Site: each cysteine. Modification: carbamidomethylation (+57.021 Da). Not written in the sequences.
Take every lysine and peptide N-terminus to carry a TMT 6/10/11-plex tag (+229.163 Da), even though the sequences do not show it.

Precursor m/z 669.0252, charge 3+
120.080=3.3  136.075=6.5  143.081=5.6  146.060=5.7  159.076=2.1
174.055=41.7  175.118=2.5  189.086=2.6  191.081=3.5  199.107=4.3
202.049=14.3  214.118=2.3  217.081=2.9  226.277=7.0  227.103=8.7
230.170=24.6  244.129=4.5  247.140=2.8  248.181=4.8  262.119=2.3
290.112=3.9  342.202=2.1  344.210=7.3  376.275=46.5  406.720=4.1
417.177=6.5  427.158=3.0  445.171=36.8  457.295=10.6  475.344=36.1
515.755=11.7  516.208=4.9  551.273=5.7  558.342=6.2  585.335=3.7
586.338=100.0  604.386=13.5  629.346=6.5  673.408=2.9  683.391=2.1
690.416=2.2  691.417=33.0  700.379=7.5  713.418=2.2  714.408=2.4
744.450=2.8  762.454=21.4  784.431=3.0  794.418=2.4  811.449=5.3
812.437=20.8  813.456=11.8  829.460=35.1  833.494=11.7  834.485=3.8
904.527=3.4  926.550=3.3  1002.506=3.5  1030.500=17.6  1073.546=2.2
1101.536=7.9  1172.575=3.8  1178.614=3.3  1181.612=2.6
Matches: {"NLEPEW[+31.9898]AAAASEVK": 0.90}
Calculated monoisotopic mass: 2004.0570 Da; Mass error: -1.6 ppm; Explained intensity: 68%; Bond coverage: 13 of 13; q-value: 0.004; From protein: Protein disulfide-isomerase A6 (PDIA6, Q15084); Location: 195-208; Neutral mass: 2004.054 Da; Order taken from the database: none
Annotated peaks:
120.080=3.3 [?]  136.075=6.5 [?]  143.081=5.6 [int(AA)]  146.060=5.7 [?]  159.076=2.1 [int(AS)]
174.055=41.7 [?]  175.118=2.5 [?]  189.086=2.6 [int(SE-CO)]  191.081=3.5 [?]  199.107=4.3 [int(EP-CO)]
202.049=14.3 [?]  214.118=2.3 [int(AAA)]  217.081=2.9 [int(SE)]  226.277=7.0 [?]  227.103=8.7 [int(EP)]
230.170=24.6 [tag ion]  244.129=4.5 [?]  247.140=2.8 [?]  248.181=4.8 [?]  262.119=2.3 [int(W[+31.9898]A-CO)]
290.112=3.9 [int(W[+31.9898]A)]  342.202=2.1 [?]  344.210=7.3 [b1+]  376.275=46.5 [y1+]  406.720=4.1 [?]
417.177=6.5 [?]  427.158=3.0 [int(PEW[+31.9898]-H2O)]  445.171=36.8 [int(PEW[+31.9898])]  457.295=10.6 [b2+]  475.344=36.1 [y2+]
515.755=11.7 [?]  516.208=4.9 [int(PEW[+31.9898]A)]  551.273=5.7 [?]  558.342=6.2 [a3+]  585.335=3.7 [?]
586.338=100.0 [b3+]  604.386=13.5 [y3+]  629.346=6.5 [?]  673.408=2.9 [y4-H2O+]  683.391=2.1 [b4+]
690.416=2.2 [?]  691.417=33.0 [y4+]  700.379=7.5 [?]  713.418=2.2 [?]  714.408=2.4 [?]
744.450=2.8 [y5-H2O+]  762.454=21.4 [y5+]  784.431=3.0 [?]  794.418=2.4 [b5-H2O+]  811.449=5.3 [?]
812.437=20.8 [b5+]  813.456=11.8 [?]  829.460=35.1 [?]  833.494=11.7 [y6+]  834.485=3.8 [?]
904.527=3.4 [y7+]  926.550=3.3 [?]  1002.506=3.5 [a6+]  1030.500=17.6 [b6+]  1073.546=2.2 [a7+]
1101.536=7.9 [b7+]  1172.575=3.8 [b8+]  1178.614=3.3 [?]  1181.612=2.6 [?]

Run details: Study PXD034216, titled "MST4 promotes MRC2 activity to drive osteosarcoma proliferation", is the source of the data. Organism: Homo sapiens. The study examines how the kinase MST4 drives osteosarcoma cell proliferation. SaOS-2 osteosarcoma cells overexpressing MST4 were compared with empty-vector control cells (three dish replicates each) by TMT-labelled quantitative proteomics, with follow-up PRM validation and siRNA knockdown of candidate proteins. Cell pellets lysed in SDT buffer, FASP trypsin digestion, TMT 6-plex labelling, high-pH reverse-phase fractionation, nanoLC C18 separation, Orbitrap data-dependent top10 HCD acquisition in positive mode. Experimental condition: strain: SaOS-2; material: osteosarcoma cells; tmt mix: MST4 overexpression and empty vector control, three replicates each. The peptides come from proteins digested with trypsin. Instrument and fragmentation method: Orbitrap Fusion, HCD.